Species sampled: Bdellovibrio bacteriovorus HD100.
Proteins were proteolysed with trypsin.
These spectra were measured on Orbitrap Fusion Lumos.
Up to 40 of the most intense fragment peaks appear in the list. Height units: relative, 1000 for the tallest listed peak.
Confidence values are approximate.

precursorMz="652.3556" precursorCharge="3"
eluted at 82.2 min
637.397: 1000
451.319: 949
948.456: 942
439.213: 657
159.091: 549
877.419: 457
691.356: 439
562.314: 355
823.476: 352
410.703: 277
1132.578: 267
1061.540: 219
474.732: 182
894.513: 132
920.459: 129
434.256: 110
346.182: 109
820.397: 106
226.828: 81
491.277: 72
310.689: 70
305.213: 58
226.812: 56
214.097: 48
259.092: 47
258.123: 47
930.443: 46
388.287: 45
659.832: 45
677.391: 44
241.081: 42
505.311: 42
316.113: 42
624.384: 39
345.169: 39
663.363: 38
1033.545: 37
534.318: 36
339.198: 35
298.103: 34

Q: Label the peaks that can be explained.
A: imm(W) (159.091) | EE-18 internal (241.081) | AW internal (258.123) | EE internal (259.092) | EEG-18 internal (298.103) | tag ion (305.213) | y2-17^2 (310.689) | EEG internal (316.113) | b1 (434.256) | y1 (451.319) | b2 (491.277) | a3 (534.318) | b3 (562.314) | y2 (637.397) | a4 (663.363) | b4 (691.356) | b5 (820.397) | y3 (823.476) | b6 (877.419) | y4 (894.513) | a7 (920.459) | b7-18 (930.443) | b7 (948.456) | a8 (1033.545) | b8 (1061.540) | b9 (1132.578)

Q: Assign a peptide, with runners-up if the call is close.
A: (+304.21)-EGAEEGALAWWK(+304.21)
Reliability: firm

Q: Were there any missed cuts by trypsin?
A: Zero missed sites.